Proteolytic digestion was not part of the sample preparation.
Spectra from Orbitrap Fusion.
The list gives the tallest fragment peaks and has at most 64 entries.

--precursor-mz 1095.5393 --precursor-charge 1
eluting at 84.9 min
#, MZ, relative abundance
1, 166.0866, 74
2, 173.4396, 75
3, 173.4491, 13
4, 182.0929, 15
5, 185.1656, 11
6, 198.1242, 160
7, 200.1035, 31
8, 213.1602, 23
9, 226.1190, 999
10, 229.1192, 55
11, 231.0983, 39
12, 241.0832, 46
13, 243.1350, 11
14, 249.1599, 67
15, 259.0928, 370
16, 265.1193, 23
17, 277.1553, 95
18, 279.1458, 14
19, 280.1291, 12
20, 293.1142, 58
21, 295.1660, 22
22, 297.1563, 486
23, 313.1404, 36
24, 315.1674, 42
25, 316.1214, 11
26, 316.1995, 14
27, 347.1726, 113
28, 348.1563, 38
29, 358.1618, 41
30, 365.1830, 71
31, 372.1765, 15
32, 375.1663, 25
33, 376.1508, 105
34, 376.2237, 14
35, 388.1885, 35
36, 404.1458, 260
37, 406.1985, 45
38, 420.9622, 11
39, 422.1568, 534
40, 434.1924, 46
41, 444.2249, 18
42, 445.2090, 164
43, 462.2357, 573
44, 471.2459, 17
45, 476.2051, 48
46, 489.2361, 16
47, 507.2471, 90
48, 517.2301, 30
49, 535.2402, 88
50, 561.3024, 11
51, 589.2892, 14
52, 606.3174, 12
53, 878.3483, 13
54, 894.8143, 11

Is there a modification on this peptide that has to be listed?
No, there is none to report.

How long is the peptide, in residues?
The peptide is 9 residues long.

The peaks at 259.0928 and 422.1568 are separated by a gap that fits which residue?
The observed gap, 163.0640, agrees with the residue mass of tyrosine (Y), 163.0633.

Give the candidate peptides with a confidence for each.
EEYLVPQAF
Confidence: very strong
Other candidates: -

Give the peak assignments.
166.0866 y1, 365.1830 y3, 462.2357 y4, 561.3024 y5, 259.0928 b2, 422.1568 b3, 535.2402 b4, 347.1726 y3-18, 444.2249 y4-18, 445.2090 y4-17, 517.2301 b4-18, 231.0983 a2, 507.2471 a4, 297.1563 PQA internal, 376.2237 YLV internal, 388.1885 EYL-18 internal, 406.1985 EYL internal

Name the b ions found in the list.
b2, b3 and b4.

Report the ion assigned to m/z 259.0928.
What appears at m/z 259.0928 is b2, namely the first 2 residues (EE), charge 1+.

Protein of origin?
Receptor tyrosine-protein kinase erbB-4 (ERBB4, Q15303), residues 1020 to 1028.

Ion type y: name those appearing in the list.
y1, y3, y4 and y5.